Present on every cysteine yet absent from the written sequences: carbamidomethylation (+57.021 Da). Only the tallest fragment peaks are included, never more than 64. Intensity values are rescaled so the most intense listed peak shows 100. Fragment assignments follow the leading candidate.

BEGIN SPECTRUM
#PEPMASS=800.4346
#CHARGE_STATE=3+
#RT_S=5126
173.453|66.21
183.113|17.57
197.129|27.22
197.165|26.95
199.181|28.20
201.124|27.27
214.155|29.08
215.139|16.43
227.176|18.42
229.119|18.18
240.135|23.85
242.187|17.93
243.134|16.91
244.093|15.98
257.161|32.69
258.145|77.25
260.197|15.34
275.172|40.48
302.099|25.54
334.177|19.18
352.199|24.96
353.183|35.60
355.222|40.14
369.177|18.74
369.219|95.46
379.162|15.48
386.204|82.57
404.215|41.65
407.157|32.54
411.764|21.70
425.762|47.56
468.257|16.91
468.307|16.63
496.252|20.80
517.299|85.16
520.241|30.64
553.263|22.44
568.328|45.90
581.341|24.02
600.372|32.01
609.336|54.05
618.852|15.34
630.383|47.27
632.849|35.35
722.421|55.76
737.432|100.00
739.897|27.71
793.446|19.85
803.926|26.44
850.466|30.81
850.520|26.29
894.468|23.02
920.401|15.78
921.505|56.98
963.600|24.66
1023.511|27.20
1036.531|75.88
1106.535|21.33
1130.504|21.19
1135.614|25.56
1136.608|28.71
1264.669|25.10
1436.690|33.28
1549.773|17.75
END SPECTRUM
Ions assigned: 275.172 y2 +QK, 404.215 y3 +E, 517.299 y4 +I, 630.383 y5 +I, 793.446 y6 +Y, 850.466 y7 +G, 921.505 y8 +A, 1036.531 y9 +D, 1436.690 y13, 1549.773 y14 +I, 242.187 b2 +KI, 600.372 b6, 737.432 b7 +H, 369.219 b7(2+), 850.520 b8 +L, 425.762 b8(2+), 963.600 b9 +I, 568.328 b11(2+) +GD, 632.849 b12(2+) +E, 739.897 b14(2+) +VD, 803.926 b16(2+) +AG, 257.161 y2-H2O, 258.145 y2-NH3, 386.204 y3-H2O, 183.113 internal VT-H2O, 199.181 internal LI-CO, 201.124 internal VT, 215.139 internal IE-CO, 227.176 internal LI, 229.119 internal EV, 243.134 internal IE, 244.093 internal DAG, 302.099 internal GDE, 334.177 internal GYI, 352.199 internal THL, 407.157 internal DAGY
Possible identities: {"KIGVTTHLIGDEVDAGYIIEQK": 0.99}
Precursor error: +3.2 ppm
Intensity explained: 64%
Source protein: phosphoribosylglycinamide formyltransferase 1 (purN, D5RFG8)
Position in protein: 132-153

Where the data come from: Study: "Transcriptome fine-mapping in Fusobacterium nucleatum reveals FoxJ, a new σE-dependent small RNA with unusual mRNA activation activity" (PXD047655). Source species: Fusobacterium nucleatum subsp. nucleatum ATCC 23726. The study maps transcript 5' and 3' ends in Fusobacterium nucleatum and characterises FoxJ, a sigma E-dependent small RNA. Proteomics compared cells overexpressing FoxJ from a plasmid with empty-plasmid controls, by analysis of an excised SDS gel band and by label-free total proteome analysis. Recorded for this sample: strain: ATCC 23726; material: cells; genome: NZ_CP028109.1. Proteins were proteolysed with trypsin. MS2 spectra: HCD, acquired on Orbitrap Fusion.